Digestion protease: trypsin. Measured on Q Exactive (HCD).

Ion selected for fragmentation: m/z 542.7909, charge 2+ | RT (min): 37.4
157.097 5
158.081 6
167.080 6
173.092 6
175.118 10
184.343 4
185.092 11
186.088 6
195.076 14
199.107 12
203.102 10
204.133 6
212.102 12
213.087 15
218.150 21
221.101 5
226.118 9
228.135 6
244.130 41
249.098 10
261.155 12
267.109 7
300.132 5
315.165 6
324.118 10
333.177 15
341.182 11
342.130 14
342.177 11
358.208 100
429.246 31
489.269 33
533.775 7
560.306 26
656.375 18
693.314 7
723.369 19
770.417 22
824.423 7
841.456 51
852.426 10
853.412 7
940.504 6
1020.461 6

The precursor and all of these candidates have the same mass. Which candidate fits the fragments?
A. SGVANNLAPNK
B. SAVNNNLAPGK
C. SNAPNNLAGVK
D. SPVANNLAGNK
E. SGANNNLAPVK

A fits best. The b and y ion matches total 10 for A, 1 for B, 1 for C, 3 for D and 1 for E.

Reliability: 99%
Peak annotations: y3 = 358.21; y8 = 841.46; b3 = 244.13; y4 = 429.25; y7 = 770.42; y6 = 656.38; y2 = 261.16; internal-PN = 212.10; internal-NNL = 342.18; y3-NH3 = 341.18; b3-H2O = 226.12; b9 = 824.42; b4 = 315.17; y9 = 940.50; internal-AN = 186.09; internal-NL = 228.14; internal-GV = 157.10; internal-ANN = 300.13